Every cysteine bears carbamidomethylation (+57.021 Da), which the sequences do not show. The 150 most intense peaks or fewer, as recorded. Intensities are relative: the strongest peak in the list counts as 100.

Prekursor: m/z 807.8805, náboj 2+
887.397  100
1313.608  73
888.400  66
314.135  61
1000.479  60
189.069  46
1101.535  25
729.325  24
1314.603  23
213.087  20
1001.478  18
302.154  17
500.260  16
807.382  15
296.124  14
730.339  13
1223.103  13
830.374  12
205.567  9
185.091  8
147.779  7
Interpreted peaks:
  185.09 int PD-CO
  189.07 b2+
  213.09 int PD
  296.12 int PDT-H2O
  302.15 b3+
  314.14 int PDT
  500.26 y4+
  729.33 y7+
  830.37 y8+
  887.40 y9+
  888.40 y9+ M+1
  1000.48 b11+
  1001.48 b11+ M+1
  1101.54 y11+
  1313.61 y13+
  1314.60 y13+ M+1
Rank 1: MGLPDTLGTGGDSHTR
Conf.: confident
Monoisotopic mass: 1613.7468 Da
Precursor mass error: -0.2 ppm
Backbone bonds with an ion: 8 of 15
From protein: Aconitate hydratase B (acnB, P56418)
Location: 477-492
Species: Helicobacter pylori
Precursor neutral mass: 1613.746 Da

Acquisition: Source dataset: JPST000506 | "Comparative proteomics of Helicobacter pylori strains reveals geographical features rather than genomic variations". Enzymatic digestion was performed using trypsin.